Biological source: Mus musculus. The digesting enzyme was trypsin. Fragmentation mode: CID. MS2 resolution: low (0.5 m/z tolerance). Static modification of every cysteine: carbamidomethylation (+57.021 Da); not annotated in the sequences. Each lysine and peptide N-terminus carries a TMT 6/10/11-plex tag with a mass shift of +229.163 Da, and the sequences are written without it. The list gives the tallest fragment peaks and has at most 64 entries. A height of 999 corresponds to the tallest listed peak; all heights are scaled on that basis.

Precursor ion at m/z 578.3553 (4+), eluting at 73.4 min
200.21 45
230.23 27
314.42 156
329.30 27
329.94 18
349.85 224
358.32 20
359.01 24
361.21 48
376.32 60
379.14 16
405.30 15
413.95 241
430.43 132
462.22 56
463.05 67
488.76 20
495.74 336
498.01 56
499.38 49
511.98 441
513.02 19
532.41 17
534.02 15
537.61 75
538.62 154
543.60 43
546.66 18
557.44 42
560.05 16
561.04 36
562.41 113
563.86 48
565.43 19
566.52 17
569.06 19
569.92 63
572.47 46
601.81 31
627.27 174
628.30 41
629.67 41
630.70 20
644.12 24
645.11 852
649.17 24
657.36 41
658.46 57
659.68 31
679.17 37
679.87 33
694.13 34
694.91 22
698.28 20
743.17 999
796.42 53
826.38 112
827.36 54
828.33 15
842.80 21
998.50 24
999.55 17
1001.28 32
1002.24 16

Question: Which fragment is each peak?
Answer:
m/z 376.32: y1
m/z 645.11: y7^2
m/z 430.43: y7^3
m/z 743.17: y9^2
m/z 495.74: y9^3
m/z 538.62: y10^3
m/z 562.41: y11^3
m/z 329.30: b1
m/z 499.38: b3
m/z 627.27: b4
m/z 314.42: b4^2
m/z 349.85: b5^2
m/z 826.38: b6
m/z 413.95: b6^2
m/z 462.22: b7^2
m/z 511.98: b8^2
m/z 628.30: b4+i
m/z 827.36: b6+i

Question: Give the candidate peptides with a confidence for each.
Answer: VGLQAQPVPEETVKK
Match probability: 99%

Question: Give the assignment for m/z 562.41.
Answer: Peak m/z 562.41 -> y11^3: the last 11 residues (AQPVPEETVKK), charge 3+.

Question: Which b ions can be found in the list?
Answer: b1, b3, b4, b5, b6, b7 and b8.

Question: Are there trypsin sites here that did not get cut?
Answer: The chain stayed uncut after K14, which makes 1.